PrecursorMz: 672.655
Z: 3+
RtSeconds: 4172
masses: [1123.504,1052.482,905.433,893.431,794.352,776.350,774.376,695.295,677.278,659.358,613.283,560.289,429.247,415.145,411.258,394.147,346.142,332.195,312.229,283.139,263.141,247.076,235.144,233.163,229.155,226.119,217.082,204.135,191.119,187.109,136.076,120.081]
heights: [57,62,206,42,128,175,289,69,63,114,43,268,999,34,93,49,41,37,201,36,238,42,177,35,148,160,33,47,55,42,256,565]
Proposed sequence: VYETDSVVAFMDVMPQGK (very high)
Monoisotopic mass: 2014.9380 Da
Bond coverage: 12 of 17
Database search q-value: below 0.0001
From protein: HIT family protein (BruAb1_1174, Q57CX1)
Position in protein: 24-41
Taxon: Brucella abortus
Order taken from the database: V1-Y2, E3-S6, G17-K18
Peak annotations:
204.135 y2
332.195 y3
429.247 y4
560.289 y5
659.358 y6
774.376 y7
905.433 y8
1052.482 y9
263.141 b2
695.295 b6
794.352 b7
893.431 b8
187.109 y2-NH3
677.278 b6-H2O
776.350 b7-H2O
235.144 a2
217.082 TD internal
226.119 PQ internal
247.076 MD internal
283.139 PQG internal
346.142 MDV internal
394.147 FMD internal
120.081 Imm-F
136.076 Imm-Y

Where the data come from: Taxonomy: Brucella abortus. Brucella abortus was exposed for 3 h to seven single stresses (serum, nutrient starvation, acid/heat/salt/osmotic, peroxide/nitric oxide, oxygen deficiency, iron limitation, polymyxin B) and a combined multi-stress, then compared with a control grown in tryptic soy broth. Label-free proteomics quantified the proteome changes, with two biological and two technical replicates per condition. Sample details: strain: 104-M; material: cells. Cleavage enzyme: trypsin. Mass spectrometer used: Q Exactive.